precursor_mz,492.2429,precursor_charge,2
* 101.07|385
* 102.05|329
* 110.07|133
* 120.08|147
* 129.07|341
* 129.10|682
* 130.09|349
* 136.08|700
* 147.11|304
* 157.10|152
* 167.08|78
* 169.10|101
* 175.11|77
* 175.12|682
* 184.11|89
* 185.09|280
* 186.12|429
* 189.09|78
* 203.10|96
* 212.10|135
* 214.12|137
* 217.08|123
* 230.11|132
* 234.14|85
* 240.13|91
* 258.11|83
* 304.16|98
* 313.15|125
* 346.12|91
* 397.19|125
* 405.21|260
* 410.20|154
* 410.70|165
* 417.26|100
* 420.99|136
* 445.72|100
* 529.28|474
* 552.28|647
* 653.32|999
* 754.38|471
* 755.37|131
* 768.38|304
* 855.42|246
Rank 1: GATTTFTER, probability 99%
Modified residues: none
Calculated mass: 982.4720 Da
Precursor error: -0.7 ppm
Share of listed intensity explained: 46%
Residues the ladder does not order: G1-A2
Peak labels: a2 = 101.07; imm E = 102.05; imm F = 120.08; b2 = 129.07; internal-TT-CO = 175.11; y1 = 175.12; internal-TT-H2O = 185.09; internal-TT = 203.10; b3-H2O = 212.10; b3 = 230.11; y2 = 304.16; b4-H2O = 313.15; y3 = 405.21; y4 = 552.28; y5 = 653.32; y7 = 855.42

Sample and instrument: The proteins were cleaved with trypsin. Which instrument and fragmentation? Q Exactive HF and HCD.